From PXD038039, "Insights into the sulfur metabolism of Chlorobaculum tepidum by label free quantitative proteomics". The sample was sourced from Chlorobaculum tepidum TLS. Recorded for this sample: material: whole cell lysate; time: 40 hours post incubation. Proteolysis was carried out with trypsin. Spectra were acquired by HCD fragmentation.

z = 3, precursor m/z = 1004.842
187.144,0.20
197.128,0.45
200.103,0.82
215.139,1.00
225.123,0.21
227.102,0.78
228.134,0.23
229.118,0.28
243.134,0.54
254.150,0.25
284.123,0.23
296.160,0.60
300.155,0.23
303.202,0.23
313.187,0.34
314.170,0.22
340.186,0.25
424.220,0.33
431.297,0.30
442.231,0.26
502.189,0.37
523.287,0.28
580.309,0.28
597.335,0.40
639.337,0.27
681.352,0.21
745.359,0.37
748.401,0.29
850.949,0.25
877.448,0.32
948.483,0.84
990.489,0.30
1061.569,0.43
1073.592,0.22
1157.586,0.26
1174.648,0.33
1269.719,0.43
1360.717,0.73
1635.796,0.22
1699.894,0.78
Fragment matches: {"y3+ +VGK": 303.202, "y4+ +K": 431.297, "y7+ +AMD": 748.401, "y8+ +E": 877.448, "y9+ +A": 948.483, "y10+ +I": 1061.569, "y11+ +L": 1174.648, "y13+ +GE": 1360.717, "y16+ +PEI": 1699.894, "y22++": 1157.586, "b2+ +EI": 243.134, "b3+ +A": 314.170, "b4+ +Q": 442.231, "b2-H2O+": 225.123, "b3-H2O+": 296.160, "b4-H2O+": 424.220, "b5-H2O+": 523.287, "b6-H2O+": 580.309, "b7-H2O+": 681.352, "b16-NH3+": 1635.796, "a2+": 215.139, "int(AQ)": 200.103, "int(PE)": 227.102, "int(QV)": 228.134, "int(EIG)": 300.155, "int(IAQ)": 313.187, "int(PEI)": 340.186, "int(PEIGEL)": 639.337}
Likeliest peptide: EIAQVGTISANNDPEIGELIAEAMDKVGK (90%)
PTMs: none
Formula: C128H214N34O47S
Share of listed intensity explained: 75%
Backbone bonds with an ion: 13 of 28
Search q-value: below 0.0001
Measured neutral mass: 3011.504 Da